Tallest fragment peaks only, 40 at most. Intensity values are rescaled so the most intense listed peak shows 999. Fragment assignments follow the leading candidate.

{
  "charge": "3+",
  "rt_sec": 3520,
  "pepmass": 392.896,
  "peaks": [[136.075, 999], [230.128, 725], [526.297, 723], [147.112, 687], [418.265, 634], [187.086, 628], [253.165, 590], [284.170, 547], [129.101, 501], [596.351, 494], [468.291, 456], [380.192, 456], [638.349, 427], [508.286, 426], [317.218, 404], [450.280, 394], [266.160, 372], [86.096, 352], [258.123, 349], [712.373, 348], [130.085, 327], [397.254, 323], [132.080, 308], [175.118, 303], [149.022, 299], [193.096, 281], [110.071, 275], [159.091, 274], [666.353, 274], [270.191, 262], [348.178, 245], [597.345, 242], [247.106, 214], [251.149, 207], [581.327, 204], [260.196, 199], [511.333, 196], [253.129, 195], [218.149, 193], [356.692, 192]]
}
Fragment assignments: {"y1": 147.112, "y2": 260.196, "y3": 317.218, "y4": 418.265, "y5": 581.327, "y6": 638.349, "b2": 270.191, "b4": 468.291, "b6": 596.351, "y1-H2O": 129.101, "y1-NH3": 130.085, "b2-NH3": 253.165, "b3-H2O²⁺": 175.118, "b4-H2O": 450.280, "Imm-L/I": 86.096, "Imm-Y": 136.075}
Peptide matches: {"LRPTAGYTGLK": "99%"}
Mods: none
Intensity explained: 47%
Bonds covered: 8 of 10

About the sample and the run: Conditions of this sample: organism: Saccharomyces cerevisiae. Protease: trypsin. Acquired with HCD fragmentation.